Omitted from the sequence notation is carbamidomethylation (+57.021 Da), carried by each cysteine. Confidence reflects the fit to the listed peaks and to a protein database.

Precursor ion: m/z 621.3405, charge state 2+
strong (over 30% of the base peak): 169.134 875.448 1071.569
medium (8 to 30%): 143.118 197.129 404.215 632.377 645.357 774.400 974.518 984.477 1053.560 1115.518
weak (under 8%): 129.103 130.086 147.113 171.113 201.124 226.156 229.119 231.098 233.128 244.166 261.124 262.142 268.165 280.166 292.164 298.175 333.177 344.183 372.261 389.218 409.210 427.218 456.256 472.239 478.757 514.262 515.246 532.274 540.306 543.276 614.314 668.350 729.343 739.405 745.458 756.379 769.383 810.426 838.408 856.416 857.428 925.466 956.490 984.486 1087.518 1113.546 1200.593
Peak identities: 875.448 is y8; 1071.569 is y10; 169.134 is int PV-CO; 974.518 is y9; 197.129 is int PV; 1053.560 is y10-H2O; 774.400 is y7; 645.357 is y6; 143.118 is a2; 404.215 is y4; 532.274 is y5; 427.218 is int PVTE; 129.103 is y1-H2O; 201.124 is int VT; 268.165 is b3; 298.175 is int PVT; 333.177 is y3; 147.113 is y1; 262.142 is y2; 171.113 is b2; 540.306 is int PVTEI; 515.246 is y5-NH3; 231.098 is int TE; 472.239 is int TEIQ; 344.183 is int TEI; 514.262 is y5-H2O; 280.166 is int PVT-H2O; 478.757 is y9-H2O++; 130.086 is y1-NH3
Call: GLPVTEIQAADK
Certainty: almost certain
Mods: none
Formula: C54H92N14O19
Protein: Xaa-Pro aminopeptidase ApepP isoform X1 (LOC113508972, A0A7E5X445)
Position in protein: 403-414
Species: Trichoplusia ni
Stretches of unproven order: G1-L2

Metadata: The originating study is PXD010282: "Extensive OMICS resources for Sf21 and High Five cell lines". Species listed for the study: Spodoptera frugiperda and Trichoplusia ni. Experimental condition: strain: High Five; material: cells; extract: tryptic peptides, high pH reversed-phase prefractionated; method: MaxQuant Andromeda peak list, HCD FTMS. Enzyme: trypsin. Multiply charged fragments may be listed at their singly charged m/z, since the data were charge-deconvoluted.